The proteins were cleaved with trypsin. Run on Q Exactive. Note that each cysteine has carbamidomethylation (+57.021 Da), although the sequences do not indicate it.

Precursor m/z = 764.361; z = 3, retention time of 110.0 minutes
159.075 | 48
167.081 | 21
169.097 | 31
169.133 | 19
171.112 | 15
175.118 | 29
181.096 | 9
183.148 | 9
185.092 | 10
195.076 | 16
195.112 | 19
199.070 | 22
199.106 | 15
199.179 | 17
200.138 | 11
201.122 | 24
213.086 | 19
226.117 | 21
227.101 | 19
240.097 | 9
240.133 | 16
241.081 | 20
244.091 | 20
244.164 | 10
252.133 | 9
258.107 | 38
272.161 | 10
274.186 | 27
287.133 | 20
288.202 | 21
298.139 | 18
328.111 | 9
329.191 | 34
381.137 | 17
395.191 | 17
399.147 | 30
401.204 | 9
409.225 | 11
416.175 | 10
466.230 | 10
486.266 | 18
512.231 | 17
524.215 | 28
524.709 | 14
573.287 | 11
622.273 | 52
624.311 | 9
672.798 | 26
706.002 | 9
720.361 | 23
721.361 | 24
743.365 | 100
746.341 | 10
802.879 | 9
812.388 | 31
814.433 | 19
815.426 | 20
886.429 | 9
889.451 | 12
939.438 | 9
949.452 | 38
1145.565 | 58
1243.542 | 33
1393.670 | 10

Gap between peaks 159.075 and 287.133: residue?
Observed difference: 128.058. Matching residue: glutamine (Q). Residue mass: 128.059.

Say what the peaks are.
m/z 175.118: y1+
m/z 329.191: y3+
m/z 743.365: y7+
m/z 524.215: y9++
m/z 1243.542: y11+
m/z 622.273: y11++
m/z 672.798: y12++
m/z 802.879: y14++
m/z 159.075: b2+
m/z 287.133: b3+
m/z 416.175: b4+
m/z 1145.565: b11+
m/z 812.388: y8-H3PO4+
m/z 949.452: y9-H3PO4+
m/z 573.287: y11-H3PO4++
m/z 1393.670: y13-H3PO4+
m/z 886.429: y16-NH3++
m/z 889.451: y17-H3PO4++
m/z 399.147: b4-NH3+
m/z 167.081: int. PS-H2O
m/z 171.112: int. TP-CO
m/z 181.096: int. TP-H2O
m/z 185.092: int. PS
m/z 199.106: int. TP
m/z 240.097: int. QE-H2O
m/z 258.107: int. QE
m/z 272.161: int. SAL
m/z 401.204: int. ESAL

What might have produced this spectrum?
SAQESALLFTPVHS[+79.9663]PSTEGPR
Probability: 0.99